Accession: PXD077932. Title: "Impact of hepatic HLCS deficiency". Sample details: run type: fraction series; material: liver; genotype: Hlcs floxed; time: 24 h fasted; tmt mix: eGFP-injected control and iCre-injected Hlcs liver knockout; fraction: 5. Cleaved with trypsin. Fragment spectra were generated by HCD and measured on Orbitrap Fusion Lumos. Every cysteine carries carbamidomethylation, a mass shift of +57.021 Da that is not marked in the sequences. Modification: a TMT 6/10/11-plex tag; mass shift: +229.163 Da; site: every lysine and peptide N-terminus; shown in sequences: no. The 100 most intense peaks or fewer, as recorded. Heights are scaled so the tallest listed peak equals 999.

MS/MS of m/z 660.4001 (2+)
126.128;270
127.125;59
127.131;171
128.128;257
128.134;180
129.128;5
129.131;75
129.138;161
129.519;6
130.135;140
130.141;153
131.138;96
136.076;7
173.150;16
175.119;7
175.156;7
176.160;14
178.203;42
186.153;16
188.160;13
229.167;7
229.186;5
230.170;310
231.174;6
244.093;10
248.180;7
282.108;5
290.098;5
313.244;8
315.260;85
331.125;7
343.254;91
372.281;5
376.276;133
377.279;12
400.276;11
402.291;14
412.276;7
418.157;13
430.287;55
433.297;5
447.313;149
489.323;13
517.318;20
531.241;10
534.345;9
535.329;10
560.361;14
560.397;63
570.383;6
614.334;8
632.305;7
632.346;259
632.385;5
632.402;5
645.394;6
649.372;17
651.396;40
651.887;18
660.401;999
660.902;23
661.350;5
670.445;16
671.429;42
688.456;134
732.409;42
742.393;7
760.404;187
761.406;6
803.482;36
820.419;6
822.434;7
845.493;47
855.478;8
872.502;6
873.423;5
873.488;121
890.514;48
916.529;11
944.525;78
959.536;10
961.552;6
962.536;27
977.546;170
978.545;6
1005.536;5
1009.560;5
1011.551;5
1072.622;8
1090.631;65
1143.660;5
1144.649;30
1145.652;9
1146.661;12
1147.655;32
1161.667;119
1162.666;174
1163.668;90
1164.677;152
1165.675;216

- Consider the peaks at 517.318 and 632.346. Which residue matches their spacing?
  Gap 115.028: aspartate (D), residue mass 115.027.

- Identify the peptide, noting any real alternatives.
  LSSDQIAK
Confidence: confident
Alternative assignments: none

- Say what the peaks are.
  126.128 = reporter ion, 127.125 = reporter ion, 127.131 = reporter ion, 128.128 = reporter ion, 128.134 = reporter ion, 129.128 = reporter ion, 129.131 = reporter ion, 129.138 = reporter ion, 130.135 = reporter ion, 130.141 = reporter ion, 131.138 = reporter ion, 230.170 = intact tag, 231.174 = intact tag iso1, 244.093 = DQ internal, 290.098 = SSD internal, 315.260 = a(1), 331.125 = SDQ internal, 343.254 = b(1), 376.276 = y(1), 377.279 = y(1) iso1, 402.291 = a(2), 412.276 = b(2)-H2O, 418.157 = SSDQ internal, 430.287 = b(2), 447.313 = y(2), 489.323 = a(3), 517.318 = b(3), 560.397 = y(3), 614.334 = b(4)-H2O, 632.346 = b(4), 651.396 = precursor-H2O++, 651.887 = precursor-NH3++, 660.401 = precursor++, 660.902 = precursor++ iso1, 670.445 = y(4)-H2O, 671.429 = y(4)-NH3, 688.456 = y(4), 732.409 = a(5), 742.393 = b(5)-H2O, 760.404 = b(5), 761.406 = b(5) iso1, 803.482 = y(5), 845.493 = a(6), 855.478 = b(6)-H2O, 872.502 = y(6)-H2O, 873.488 = b(6), 890.514 = y(6), 916.529 = a(7), 944.525 = b(7), 959.536 = y(7)-H2O, 977.546 = y(7), 978.545 = y(7) iso1

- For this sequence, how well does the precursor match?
  Calculated m/z: 660.4004; error: -0.4 ppm.

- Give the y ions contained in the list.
  y1, y2, y3, y4, y5, y6 and y7.